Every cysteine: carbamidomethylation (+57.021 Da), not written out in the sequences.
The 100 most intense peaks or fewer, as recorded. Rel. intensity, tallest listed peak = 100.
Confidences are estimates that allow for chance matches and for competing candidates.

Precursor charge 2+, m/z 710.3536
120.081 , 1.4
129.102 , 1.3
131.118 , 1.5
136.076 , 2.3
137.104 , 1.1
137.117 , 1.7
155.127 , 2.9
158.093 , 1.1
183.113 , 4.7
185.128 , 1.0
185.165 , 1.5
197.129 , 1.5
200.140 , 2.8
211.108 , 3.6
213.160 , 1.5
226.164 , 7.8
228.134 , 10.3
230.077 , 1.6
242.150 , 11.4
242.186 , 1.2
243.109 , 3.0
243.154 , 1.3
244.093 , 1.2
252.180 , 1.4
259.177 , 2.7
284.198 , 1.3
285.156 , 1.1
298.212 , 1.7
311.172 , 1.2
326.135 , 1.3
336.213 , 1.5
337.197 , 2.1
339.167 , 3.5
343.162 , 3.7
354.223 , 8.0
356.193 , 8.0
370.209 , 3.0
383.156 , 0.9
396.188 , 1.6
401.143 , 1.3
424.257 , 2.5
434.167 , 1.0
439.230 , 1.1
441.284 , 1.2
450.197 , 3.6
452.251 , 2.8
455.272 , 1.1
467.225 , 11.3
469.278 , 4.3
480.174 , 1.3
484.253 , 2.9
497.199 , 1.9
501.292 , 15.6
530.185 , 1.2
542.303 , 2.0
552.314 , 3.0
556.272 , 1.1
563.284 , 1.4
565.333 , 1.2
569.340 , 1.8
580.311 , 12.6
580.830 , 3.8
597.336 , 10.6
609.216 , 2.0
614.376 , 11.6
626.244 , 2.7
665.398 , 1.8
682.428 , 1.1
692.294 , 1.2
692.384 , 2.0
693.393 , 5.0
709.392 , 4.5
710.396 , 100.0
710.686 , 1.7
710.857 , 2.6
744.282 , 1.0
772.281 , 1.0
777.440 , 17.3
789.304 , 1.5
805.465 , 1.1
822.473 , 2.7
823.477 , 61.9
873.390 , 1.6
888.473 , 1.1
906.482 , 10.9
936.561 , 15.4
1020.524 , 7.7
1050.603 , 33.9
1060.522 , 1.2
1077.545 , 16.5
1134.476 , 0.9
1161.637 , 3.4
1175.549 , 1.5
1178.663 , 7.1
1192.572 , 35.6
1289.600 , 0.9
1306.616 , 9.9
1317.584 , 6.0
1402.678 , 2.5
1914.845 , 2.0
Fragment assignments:
| m/z | ion |
|---|---|
| 1192.57 | y10 |
| 777.44 | y6 |
| 1077.55 | y9 |
| 501.29 | y4 |
| 614.38 | y5 |
| 906.48 | y7 |
| 228.13 | b2 |
| 1306.62 | y11 |
| 354.22 | y3 |
| 226.16 | y2 |
| 1020.52 | y8 |
| 343.16 | b3 |
| 211.11 | b2-NH3 |
| 155.13 | y1 |
| 200.14 | a2 |
| 626.24 | b6-NH3 |
| 136.08 | immonium Y |
| 337.20 | y3-NH3 |
| 497.20 | b5-NH3 |
| 137.12 | y1-H2O |
| 1175.55 | y10-NH3 |
| 789.30 | b7-NH3 |
| 336.21 | y3-H2O |
| 120.08 | immonium F |
| 401.14 | int. NDGN |
| 326.14 | b3-NH3 |
| 1060.52 | y9-NH3 |
| 888.47 | y7-H2O |
| 1289.60 | y11-NH3 |
| 383.16 | b4-NH3 |
Proposed peptide: LNDGNEYLFQAK(+8), probability 99%
Mods: a heavy SILAC label on K12 | Formula: C57[13C]6H94N14[15N]2O21 | Error: +0.4 ppm | Cleavages seen: 11 of 11 | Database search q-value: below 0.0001 | Source protein: Spectrin beta chain, non-erythrocytic 1 (SPTBN1, Q01082) | Position in protein: 2279-2290 | Organism: Homo sapiens

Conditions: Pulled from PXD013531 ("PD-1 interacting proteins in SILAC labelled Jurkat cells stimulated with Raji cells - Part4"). Sample: Homo sapiens. Experimental condition: strain: Jurkat T cells with heavy-labelled Raji B cells; material: PD-1-OST affinity-purified complexes from cell lysate; extract: Strep-Tactin affinity purification. Proteins were cut into peptides with trypsin. MS used: Orbitrap Fusion Lumos. These are deconvoluted peaks, so an ion of higher charge, the precursor included, can appear at its 1+ m/z.